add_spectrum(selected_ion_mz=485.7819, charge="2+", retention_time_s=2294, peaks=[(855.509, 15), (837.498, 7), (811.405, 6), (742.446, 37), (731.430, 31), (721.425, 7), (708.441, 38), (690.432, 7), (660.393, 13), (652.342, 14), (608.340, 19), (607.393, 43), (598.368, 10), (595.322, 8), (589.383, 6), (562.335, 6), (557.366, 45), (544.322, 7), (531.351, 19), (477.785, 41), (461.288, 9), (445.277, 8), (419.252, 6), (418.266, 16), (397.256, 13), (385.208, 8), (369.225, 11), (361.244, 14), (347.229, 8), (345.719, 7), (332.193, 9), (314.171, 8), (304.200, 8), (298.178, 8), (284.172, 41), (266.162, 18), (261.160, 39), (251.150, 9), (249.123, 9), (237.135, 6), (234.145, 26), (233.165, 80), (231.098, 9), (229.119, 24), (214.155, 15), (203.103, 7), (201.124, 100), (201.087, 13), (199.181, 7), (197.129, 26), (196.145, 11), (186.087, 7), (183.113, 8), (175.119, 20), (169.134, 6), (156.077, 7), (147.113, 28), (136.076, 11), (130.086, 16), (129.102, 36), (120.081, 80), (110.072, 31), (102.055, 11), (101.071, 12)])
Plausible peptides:
- DLGQPVTLK (confidence 95%)
Calculated monoisotopic mass: 969.5495 Da; Precursor mass error: -0.3 ppm; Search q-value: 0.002; Organism: Mus musculus; Precursor neutral mass: 969.549 Da; Stretches of unproven order: D1-L2, G3-Q4, P5-V6, T7-L8
Annotated peaks: immonium Q (101.071), y(1)-18 (129.102), y(1)-17 (130.086), y(1) (147.113), a(2) (201.124), b(2) (229.119), int. PVT (298.178), y(3) (361.244), y(5) (557.366), y(7) (742.446)
Probably co-isolated: IFTPLLHK (2+), giving b(2) (261.160), y(2) (284.172), y(3) (397.256), y(5) (607.393), y(6) (708.441), y(7) (855.509)

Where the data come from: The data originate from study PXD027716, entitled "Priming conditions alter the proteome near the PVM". This one is from Mus musculus. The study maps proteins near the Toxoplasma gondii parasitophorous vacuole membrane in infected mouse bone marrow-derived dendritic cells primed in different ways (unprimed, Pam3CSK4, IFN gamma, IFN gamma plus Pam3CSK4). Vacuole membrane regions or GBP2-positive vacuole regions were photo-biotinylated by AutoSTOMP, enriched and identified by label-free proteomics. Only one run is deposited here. Experimental condition: strain: T. gondii ME49 expressing GFP and luciferase; material: bone marrow-derived dendritic cells; treatment: Toxoplasma gondii infection; time: 2 h post-infection. The digest was prepared with trypsin. Fragmentation: HCD; instrument: Q Exactive HF.